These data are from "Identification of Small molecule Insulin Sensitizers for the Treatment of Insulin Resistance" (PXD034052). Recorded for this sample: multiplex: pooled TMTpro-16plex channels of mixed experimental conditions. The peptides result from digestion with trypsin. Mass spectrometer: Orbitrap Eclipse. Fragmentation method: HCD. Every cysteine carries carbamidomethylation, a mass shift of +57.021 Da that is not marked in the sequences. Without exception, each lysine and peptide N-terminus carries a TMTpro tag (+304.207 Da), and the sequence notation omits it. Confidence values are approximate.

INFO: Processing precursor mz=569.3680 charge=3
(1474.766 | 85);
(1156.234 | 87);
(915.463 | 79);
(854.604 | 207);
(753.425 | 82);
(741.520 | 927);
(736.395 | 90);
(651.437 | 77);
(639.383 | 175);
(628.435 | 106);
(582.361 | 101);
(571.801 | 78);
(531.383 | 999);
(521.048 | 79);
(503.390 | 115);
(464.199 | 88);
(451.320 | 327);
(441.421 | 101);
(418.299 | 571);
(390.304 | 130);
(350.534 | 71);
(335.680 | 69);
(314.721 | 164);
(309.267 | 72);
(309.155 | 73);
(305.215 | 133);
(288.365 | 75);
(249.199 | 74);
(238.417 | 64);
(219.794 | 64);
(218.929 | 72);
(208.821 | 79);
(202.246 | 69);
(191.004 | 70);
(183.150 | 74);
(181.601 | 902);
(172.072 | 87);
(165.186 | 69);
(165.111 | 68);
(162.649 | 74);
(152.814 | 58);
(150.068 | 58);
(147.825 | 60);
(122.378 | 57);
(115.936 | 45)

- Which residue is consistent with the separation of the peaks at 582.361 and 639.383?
  Gap of 57.022 observed, consistent with residue mass 57.021 for glycine (G).

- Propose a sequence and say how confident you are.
  LIPILVNGMK - firm, 99%

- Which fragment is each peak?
  172.07 (int NG); 305.22 (intact tag); 390.30 (a1); 418.30 (b1); 451.32 (y1); 503.39 (a2); 531.38 (b2); 582.36 (y2); 628.44 (b3); 639.38 (y3); 736.40 (y4-NH3); 741.52 (b4); 753.43 (y4); 854.60 (b5)